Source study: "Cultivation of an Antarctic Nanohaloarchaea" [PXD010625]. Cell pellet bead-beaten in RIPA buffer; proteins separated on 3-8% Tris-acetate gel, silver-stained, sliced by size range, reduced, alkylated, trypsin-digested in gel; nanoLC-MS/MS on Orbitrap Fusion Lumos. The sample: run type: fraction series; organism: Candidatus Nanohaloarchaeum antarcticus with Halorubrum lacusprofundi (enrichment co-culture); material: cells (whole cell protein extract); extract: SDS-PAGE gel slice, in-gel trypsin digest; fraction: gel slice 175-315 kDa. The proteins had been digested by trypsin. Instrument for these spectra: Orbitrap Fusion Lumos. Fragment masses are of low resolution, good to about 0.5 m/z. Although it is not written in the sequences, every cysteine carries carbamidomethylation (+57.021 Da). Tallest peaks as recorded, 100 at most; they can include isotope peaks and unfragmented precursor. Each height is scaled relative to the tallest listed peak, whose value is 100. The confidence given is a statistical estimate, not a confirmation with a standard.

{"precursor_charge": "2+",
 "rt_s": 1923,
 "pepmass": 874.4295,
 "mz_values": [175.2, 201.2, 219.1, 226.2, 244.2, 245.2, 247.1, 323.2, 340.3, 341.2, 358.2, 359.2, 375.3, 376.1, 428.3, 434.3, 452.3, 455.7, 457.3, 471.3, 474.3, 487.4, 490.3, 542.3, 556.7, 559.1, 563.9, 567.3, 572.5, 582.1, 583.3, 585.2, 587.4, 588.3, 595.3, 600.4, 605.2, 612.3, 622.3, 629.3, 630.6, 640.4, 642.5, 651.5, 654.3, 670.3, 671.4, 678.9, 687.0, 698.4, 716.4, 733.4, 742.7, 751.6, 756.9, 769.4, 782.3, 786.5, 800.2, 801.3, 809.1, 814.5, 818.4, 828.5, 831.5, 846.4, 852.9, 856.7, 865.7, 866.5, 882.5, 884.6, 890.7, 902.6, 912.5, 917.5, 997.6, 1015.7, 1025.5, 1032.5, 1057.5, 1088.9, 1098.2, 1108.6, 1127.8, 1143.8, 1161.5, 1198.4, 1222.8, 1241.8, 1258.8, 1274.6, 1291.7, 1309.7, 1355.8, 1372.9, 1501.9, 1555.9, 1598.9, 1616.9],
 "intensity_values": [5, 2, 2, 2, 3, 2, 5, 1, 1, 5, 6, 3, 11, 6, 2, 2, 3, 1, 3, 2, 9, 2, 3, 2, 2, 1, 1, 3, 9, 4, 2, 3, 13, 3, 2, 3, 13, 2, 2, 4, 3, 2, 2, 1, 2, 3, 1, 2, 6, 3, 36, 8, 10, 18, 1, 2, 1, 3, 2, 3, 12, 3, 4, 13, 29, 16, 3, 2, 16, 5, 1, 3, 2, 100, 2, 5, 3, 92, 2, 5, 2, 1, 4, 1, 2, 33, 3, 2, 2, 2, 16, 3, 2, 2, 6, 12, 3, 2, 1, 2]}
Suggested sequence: MDENDKLADELVTVR - 0.99
Elemental formula: C72H122N20O28S
Error: -0.8 ppm
Residues whose order the peaks leave open: T13-V14
Ions assigned: 902.6 is y(8) | 1015.7 is y(9) | 716.4 is y(6) | 1143.8 is y(10) | 831.5 is y(7) | 751.6 is y(13)++ | 1258.8 is y(11) | 846.4 is b(7) | 865.7 is parent-H2O++ | 828.5 is b(7)-H2O | 605.2 is b(5) | 587.4 is y(5) | 809.1 is y(14)++ | 1372.9 is y(12) | 375.3 is y(3) | 742.7 is y(13)-H2O++ | 474.3 is y(4) | 572.5 is y(10)++ | 733.4 is b(6) | 376.1 is b(3) | 687.0 is y(12)++ | 917.5 is b(8) | 247.1 is b(2) | 175.2 is y(1) | 1032.5 is b(9) | 818.4 is a(7) | 997.6 is y(9)-H2O | 457.3 is y(4)-NH3 | 814.5 is y(7)-NH3 | 1274.6 is b(11) | 1161.5 is b(10) | 490.3 is b(4) | 1501.9 is y(13) | 884.6 is y(8)-H2O | 1241.8 is y(11)-NH3